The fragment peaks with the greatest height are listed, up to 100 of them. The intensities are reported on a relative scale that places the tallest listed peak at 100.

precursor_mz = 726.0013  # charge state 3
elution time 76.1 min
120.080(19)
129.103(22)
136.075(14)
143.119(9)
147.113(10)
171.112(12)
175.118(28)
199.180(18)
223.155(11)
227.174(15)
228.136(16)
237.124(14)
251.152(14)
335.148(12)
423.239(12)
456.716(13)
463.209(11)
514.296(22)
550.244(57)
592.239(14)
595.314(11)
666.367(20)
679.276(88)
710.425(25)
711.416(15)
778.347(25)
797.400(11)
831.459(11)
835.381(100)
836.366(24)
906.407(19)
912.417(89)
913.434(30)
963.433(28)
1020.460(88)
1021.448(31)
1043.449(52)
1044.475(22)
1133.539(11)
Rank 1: TAIHTAAMDMLGGAGVESQC(cam)R (prob. 99%)
Calculated monoisotopic mass: 2174.9871 Da
Cleavages seen: 16 of 20
Neutral mass: 2174.982 Da
Ions assigned:
  835.381 y7
  912.417 b9
  679.276 y5
  1020.460 y10
  550.244 y4
  1043.449 b10
  175.118 y1
  963.433 y9
  778.347 y6
  666.367 b7
  906.407 y8
  228.136 internal LGG
  251.152 internal IH
  456.716 b9²⁺
  171.112 internal LG
  335.148 y2
  423.239 b4
  797.400 b8
  463.209 y3
  595.314 b6
  223.155 internal IH-CO
  1133.539 y11
  143.119 internal LG-CO

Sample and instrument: Derived from Rattus norvegicus. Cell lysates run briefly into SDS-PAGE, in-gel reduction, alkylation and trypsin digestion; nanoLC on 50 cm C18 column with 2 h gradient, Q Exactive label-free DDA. The proteins were cleaved with trypsin. Spectra from Q Exactive.